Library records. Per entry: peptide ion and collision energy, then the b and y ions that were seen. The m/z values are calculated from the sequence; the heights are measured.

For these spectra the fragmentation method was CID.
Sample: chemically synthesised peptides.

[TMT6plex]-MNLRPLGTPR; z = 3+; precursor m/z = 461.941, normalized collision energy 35
175.119 <60> y1+
272.172 <50> y2+
320.692 <140> y6++
361.211 <80> b1+
372.723 <30> b4++
373.219 <1000> y3+
398.743 <30> y7++
421.249 <20> b5++
430.241 <170> y4+
475.254 <260> b2+
477.791 <40> b6++
506.302 <80> b7++
543.325 <170> y5+
556.826 <330> b8++
588.338 <230> b3+
605.352 <310> b9++
640.378 <810> y6+

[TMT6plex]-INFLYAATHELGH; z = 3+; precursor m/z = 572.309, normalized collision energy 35
213.098 <43> y2+
228.116 <14> y4++
296.646 <72> y5++
326.182 <43> y3+
343.254 <58> b1+
347.169 <58> y6++
382.688 <87> y7++
418.206 <174> y8++
455.225 <101> y4+
457.297 <348> b2+
499.738 <246> y9++
556.280 <130> y10++
592.284 <217> y5+
604.366 <493> b3+
629.814 <58> y11++
630.851 <43> b9++
686.836 <43> y12++
693.331 <275> y6+
695.372 <377> b10++
717.450 <783> b4+
751.914 <348> b11++
764.369 <275> y7+
780.425 <1000> b12++
835.406 <188> y8+
880.513 <246> b5+
951.550 <72> b6+
998.469 <188> y9+
1022.587 <72> b7+
1123.635 <72> b8+

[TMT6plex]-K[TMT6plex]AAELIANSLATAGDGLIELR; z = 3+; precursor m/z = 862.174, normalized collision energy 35
288.203 <30> y2+
365.255 <20> b3++
408.235 <50> y7++
417.246 <80> y3+
429.776 <60> b4++
472.264 <20> y9++
486.318 <120> b5++
530.330 <60> y4+
542.860 <140> b6++
558.306 <60> y11++
578.379 <210> b7++
587.428 <50> b1+
635.400 <180> b8++
643.414 <30> y5+
658.465 <30> b2+
678.916 <480> b9++
700.435 <280> y6+
715.386 <90> y14++
729.502 <60> b3+
735.458 <370> b10++
750.904 <150> y15++
770.977 <1000> b11++
807.446 <160> y16++
815.462 <160> y7+
821.501 <350> b12++
872.484 <390> y8+
885.530 <150> b14++
928.510 <50> y18++
943.043 <180> b15++
943.521 <320> y9+
964.028 <30> y19++
971.629 <140> b5+
999.547 <70> y20++
1028.096 <160> b17++
1044.568 <390> y10+
1084.713 <260> b6+
1115.605 <370> y11+
1149.159 <170> b19++
1155.750 <70> b7+
1205.702 <140> b20++
1228.690 <100> y12+
1269.793 <20> b8+
1315.722 <40> y13+
1356.825 <20> b9+
1429.765 <50> y14+
1500.802 <40> y15+
1540.946 <10> b11+